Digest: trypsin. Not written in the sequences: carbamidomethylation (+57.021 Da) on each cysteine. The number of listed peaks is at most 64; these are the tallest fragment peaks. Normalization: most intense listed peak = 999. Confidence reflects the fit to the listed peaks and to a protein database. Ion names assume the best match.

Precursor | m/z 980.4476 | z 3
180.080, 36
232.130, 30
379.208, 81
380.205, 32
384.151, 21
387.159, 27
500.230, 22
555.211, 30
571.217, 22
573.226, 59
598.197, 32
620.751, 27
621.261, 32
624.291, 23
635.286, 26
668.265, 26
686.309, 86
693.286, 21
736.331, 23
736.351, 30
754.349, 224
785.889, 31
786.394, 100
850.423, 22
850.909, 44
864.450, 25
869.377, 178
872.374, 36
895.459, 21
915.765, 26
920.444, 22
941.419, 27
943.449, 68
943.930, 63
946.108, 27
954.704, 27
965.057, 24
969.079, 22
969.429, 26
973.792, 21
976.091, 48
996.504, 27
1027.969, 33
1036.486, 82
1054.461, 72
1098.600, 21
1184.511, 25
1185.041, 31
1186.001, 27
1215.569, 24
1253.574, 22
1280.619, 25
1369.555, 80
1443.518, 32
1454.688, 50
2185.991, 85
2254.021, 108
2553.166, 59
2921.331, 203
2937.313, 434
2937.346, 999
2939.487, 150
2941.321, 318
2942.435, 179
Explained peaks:
- 379.21: y3 +FGR
- 754.35: y6 +PDY
- 869.38: y7 +D
- 1054.46: y9 +NA
- 1369.56: y12 +EGE
- 2254.02: y20
- 2553.17: y23 +DAL
- 573.23: b5
- 686.31: b6 +L
- 736.35: b13^2
- 785.89: b14^2 +V
- 850.42: b15^2 +E
- 943.45: b17^2 +GE
- 2185.99: b20 +NAD
- 555.21: b5-H2O
- 1454.69: b13-NH3
Suggested sequence: EAWDALTDAQKELVEGENADPDYFGR, 90%
Formula: C128H187N33O47; Error: -1.6 ppm; Bonds covered: 10 of 25; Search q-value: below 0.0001; Residues the ladder does not order: E1-W3, D4-A5, T7-L13, G16-E17, N18-A19, P21-Y23, F24-R26